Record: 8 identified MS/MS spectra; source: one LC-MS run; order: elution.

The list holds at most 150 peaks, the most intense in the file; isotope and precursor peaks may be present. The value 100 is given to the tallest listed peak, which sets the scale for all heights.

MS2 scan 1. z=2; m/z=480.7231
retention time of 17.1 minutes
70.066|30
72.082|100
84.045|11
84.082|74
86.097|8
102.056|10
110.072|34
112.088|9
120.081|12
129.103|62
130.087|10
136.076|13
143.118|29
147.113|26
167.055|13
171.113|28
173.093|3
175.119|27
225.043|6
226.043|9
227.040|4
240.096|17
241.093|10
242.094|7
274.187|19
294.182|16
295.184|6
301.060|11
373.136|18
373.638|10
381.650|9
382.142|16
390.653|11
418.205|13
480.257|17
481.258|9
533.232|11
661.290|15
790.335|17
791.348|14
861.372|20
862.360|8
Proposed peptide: VAEQDNER (0.99)
Chemical formula: C37H61N13O17
Calculated mass: 959.4308 Da
Explained peaks: 72.08 imm(V) | 84.05 imm(E-H2O) | 102.06 imm(E) | 112.09 imm(R-NH3) | 143.12 a2 | 171.11 b2 | 175.12 y1 | 373.14 internal EQD | 418.21 y3 | 533.23 y4 | 661.29 y5 | 790.34 y6 | 861.37 y7

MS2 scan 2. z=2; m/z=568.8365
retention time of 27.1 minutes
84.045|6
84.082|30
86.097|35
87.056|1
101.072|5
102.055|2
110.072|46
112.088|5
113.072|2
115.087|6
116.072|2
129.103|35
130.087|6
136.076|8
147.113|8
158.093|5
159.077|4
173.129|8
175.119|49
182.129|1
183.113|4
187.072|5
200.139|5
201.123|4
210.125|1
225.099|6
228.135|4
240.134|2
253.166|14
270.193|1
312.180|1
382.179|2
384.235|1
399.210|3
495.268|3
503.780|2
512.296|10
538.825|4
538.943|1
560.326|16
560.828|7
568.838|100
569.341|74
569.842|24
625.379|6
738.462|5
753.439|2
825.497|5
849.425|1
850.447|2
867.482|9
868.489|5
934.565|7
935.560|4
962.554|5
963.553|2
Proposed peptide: LRNQLLSHR (0.99)
Chemical formula: C48H85N19O13
Calculated mass: 1135.6574 Da
Explained peaks: 84.05 imm(Q-NH3) | 86.10 imm(L/I) | 87.06 imm(N) | 101.07 imm(Q) | 110.07 imm(H) | 112.09 imm(R-NH3) | 158.09 y1-NH3 | 173.13 internal LS-CO | 175.12 y1 | 183.11 internal LS-H2O | 201.12 internal LS | 225.10 internal SH | 253.17 b2-NH3 | 270.19 b2 | 312.18 y2 | 384.24 b3 | 399.21 y3 | 495.27 b4-NH3 | 503.78 y8-NH3++ | 512.30 b4 | 560.33 precursor-NH3++ | 560.83 precursor-NH3++ isotope | 568.84 precursor++ | 569.34 precursor++ isotope | 569.84 precursor++ 2nd isotope | 625.38 b5 | 738.46 b6 | 753.44 y6 | 825.50 b7 | 867.48 y7 | 868.49 y7 isotope | 934.57 a8 | 935.56 a8 isotope | 962.55 b8 | 963.55 b8 isotope

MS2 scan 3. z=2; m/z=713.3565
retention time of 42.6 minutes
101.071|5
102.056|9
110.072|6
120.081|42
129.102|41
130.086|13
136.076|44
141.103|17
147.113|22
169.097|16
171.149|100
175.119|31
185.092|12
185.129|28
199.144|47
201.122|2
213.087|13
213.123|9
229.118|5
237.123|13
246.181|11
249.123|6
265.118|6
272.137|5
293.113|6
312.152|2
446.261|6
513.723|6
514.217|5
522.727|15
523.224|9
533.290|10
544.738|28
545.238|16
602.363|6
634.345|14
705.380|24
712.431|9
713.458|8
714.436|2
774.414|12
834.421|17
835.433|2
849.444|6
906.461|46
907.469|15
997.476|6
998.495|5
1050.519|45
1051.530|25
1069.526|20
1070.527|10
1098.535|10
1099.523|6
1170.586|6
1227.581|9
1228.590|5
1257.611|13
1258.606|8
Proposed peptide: VVETYEATSAEVK (0.99)
Chemical formula: C62H100N14O24
Calculated mass: 1424.7035 Da
Explained peaks: 102.06 imm(E) | 129.10 y1-H2O | 130.09 y1-NH3 | 136.08 imm(Y) | 147.11 y1 | 171.15 a2 | 199.14 b2 | 201.12 internal VE-CO | 229.12 internal VE | 237.12 internal TY-CO | 246.18 y2 | 265.12 internal TY | 293.11 internal YE | 446.26 y4 | 533.29 y5 | 634.35 y6 | 705.38 y7 | 834.42 y8 | 997.48 y9 | 1098.54 y10 | 1227.58 y11 | 1228.59 y11 isotope

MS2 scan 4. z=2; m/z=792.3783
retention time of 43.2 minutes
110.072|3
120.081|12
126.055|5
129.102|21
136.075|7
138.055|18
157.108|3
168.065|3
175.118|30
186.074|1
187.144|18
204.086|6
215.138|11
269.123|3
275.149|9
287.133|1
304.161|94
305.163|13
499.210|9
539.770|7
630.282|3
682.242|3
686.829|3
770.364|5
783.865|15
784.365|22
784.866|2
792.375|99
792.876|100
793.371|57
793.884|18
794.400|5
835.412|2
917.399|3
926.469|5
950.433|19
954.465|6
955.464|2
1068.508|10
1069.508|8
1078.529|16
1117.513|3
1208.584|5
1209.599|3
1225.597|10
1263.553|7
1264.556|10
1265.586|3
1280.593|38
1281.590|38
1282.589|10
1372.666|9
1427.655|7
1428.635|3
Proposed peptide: RYFTVTGENPDER (0.99)
Chemical formula: C68H102N20O24
Calculated mass: 1582.7376 Da
Source protein: Syntaxin-121 (SYP121, Q9ZSD4)
Explained peaks: 120.08 imm(F) | 136.08 imm(Y) | 157.11 y1-H2O | 175.12 y1 | 287.13 y2-NH3 | 304.16 y2 | 305.16 y2 isotope | 499.21 y4-NH3 | 630.28 y5 | 783.87 precursor-NH3++ | 784.37 precursor-NH3++ isotope | 784.87 precursor-NH3++ 2nd isotope | 792.38 precursor++ | 792.88 precursor++ isotope | 917.40 y8 | 926.47 a8 | 954.47 b8 | 955.46 b8 isotope | 1068.51 b9 | 1069.51 b9 isotope | 1117.51 y10 | 1263.55 b11-NH3 | 1264.56 b11-NH3 isotope | 1280.59 b11 | 1281.59 b11 isotope | 1282.59 b11 2nd isotope | 1427.66 y12

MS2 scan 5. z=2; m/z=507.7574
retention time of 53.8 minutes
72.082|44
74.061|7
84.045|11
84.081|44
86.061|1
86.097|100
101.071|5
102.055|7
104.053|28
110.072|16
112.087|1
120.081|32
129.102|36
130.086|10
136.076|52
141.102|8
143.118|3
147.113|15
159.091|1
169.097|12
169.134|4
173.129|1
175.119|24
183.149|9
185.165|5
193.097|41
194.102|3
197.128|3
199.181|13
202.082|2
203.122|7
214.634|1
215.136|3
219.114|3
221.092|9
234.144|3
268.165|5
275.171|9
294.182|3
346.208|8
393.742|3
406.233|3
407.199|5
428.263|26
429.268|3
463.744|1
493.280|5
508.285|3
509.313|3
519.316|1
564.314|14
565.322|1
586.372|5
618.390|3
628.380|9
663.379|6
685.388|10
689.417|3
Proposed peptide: GYMVAFAGAK (0.99)
Chemical formula: C47H71N11O12S
Calculated mass: 1013.5004 Da
Explained peaks: 72.08 imm(V) | 84.08 imm(K-NH3) | 104.05 imm(M) | 120.08 imm(F) | 129.10 y1-H2O | 130.09 y1-NH3 | 136.08 imm(Y) | 147.11 y1 | 193.10 a2 | 194.10 a2 isotope | 219.11 internal AF | 221.09 b2 | 275.17 y3 | 346.21 y4 | 493.28 y5 | 564.31 y6 | 565.32 y6 isotope | 663.38 y7

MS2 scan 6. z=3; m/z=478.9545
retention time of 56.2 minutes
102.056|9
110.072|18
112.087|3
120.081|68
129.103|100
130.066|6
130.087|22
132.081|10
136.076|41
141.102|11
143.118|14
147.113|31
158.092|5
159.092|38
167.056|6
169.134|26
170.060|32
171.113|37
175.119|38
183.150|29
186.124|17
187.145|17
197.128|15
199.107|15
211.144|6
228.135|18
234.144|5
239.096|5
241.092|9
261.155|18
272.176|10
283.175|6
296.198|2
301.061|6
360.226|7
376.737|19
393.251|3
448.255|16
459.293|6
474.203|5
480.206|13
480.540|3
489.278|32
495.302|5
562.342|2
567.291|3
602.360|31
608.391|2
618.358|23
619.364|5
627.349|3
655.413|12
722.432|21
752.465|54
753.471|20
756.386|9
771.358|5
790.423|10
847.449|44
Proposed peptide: TPIWGKPPVVVGGK (0.99)
Chemical formula: C69H111N17O16
Calculated mass: 1433.8395 Da
Explained peaks: 129.10 y1-H2O | 130.09 y1-NH3 | 147.11 y1 | 159.09 imm(W) | 171.11 a2 | 186.12 y2-H2O | 199.11 b2 | 261.16 y3 | 283.18 internal GKP | 296.20 internal PVV | 360.23 y4 | 376.74 y8++ | 393.25 internal PPVV | 459.29 y5 | 562.34 y11++ | 655.41 y7 | 752.47 y8 | 753.47 y8 isotope

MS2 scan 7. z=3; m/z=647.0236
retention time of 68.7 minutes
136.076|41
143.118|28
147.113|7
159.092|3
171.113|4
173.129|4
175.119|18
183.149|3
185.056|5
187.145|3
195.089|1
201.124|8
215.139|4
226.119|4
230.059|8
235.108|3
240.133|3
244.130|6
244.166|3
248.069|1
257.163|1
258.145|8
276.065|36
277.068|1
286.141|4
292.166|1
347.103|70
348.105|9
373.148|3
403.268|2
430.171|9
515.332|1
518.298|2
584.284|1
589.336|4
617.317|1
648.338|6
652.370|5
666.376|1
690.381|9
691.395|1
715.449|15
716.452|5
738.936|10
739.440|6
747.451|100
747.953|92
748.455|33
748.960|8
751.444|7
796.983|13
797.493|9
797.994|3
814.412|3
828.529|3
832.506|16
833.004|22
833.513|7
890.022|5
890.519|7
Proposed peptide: C(+57.02)DAVPGRLNQISILVQR (0.99)
Chemical formula: C82H143N27O25S
Calculated mass: 1938.0469 Da
Explained peaks: 143.12 internal AV-CO | 171.11 internal AV | 173.13 internal IS-CO | 175.12 y1 | 201.12 internal IS | 248.07 a2 | 276.07 b2 | 277.07 b2 isotope | 286.14 internal DAV | 347.10 b3 | 348.11 b3 isotope | 515.33 y4 | 715.45 y6 | 716.45 y6 isotope | 738.94 y13-NH3++ | 739.44 y13-NH3++ isotope | 747.45 y13++ | 747.95 y13++ isotope | 748.46 y13++ 2nd isotope | 748.96 y13++ 3rd isotope | 796.98 y14++ | 828.53 y7 | 832.51 y15++ | 833.00 y15++ isotope | 890.02 y16++ | 890.52 y16++ isotope

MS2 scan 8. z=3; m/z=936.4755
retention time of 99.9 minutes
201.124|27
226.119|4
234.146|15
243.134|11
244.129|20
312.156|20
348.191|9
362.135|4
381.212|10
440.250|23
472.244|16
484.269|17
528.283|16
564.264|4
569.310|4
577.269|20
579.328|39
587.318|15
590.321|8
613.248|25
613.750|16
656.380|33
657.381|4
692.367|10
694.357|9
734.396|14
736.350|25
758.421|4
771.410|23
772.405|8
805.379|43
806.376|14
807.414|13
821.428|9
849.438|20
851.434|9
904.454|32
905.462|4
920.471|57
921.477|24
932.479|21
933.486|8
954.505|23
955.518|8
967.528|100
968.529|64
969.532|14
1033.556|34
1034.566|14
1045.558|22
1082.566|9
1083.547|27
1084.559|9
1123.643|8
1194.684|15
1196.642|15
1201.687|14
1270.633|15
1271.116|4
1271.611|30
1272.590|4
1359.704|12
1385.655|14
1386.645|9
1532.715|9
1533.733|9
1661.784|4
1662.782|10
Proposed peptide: DLKDTYIALIEFDSTDPVDKFFSK (0.99)
Chemical formula: C130H195N27O42
Calculated mass: 2806.3953 Da
Source protein: CASP-like protein 4D1 (At2g39530, Q8GWD5)
Explained peaks: 201.12 a2 | 234.15 y2 | 243.13 internal IE | 244.13 internal KD | 312.16 internal DPV | 348.19 internal YIA | 381.21 y3 | 440.25 internal PVDK | 472.24 b4 | 484.27 y8++ | 528.28 y4 | 587.32 internal PVDKF | 656.38 y5 | 657.38 y5 isotope | 736.35 b6 | 771.41 y6 | 849.44 b7 | 920.47 b8 | 921.48 b8 isotope | 967.53 y8 | 968.53 y8 isotope | 969.53 y8 2nd isotope | 1033.56 b9 | 1034.57 b9 isotope | 1082.57 y9 | 1270.63 y11 | 1385.66 y12 | 1532.72 y13 | 1661.78 y14

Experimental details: Organism of origin: Arabidopsis thaliana. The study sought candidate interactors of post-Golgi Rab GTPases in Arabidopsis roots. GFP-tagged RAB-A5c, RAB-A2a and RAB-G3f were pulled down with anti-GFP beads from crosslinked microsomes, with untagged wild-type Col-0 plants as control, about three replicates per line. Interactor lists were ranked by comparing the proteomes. Liquid-grown seedling roots treated with NAA; DTSSP crosslinking, microsome solubilisation in CHAPS, anti-GFP magnetic bead co-IP; short SDS-PAGE, in-gel trypsin digestion; C18 nanoLC 60 min gradient, Q Exactive HF, top-12 HCD. Experimental condition: strain: Col-0; material: roots; treatment: naphthyl acetic acid; dose: 5 µM; time: 3 days after treatment (17 days growth); medium: 0.3x Murashige and Skoog, 1% sucrose, liquid; extract: anti-GFP co-immunoprecipitation of crosslinked microsomes. Digestion: trypsin.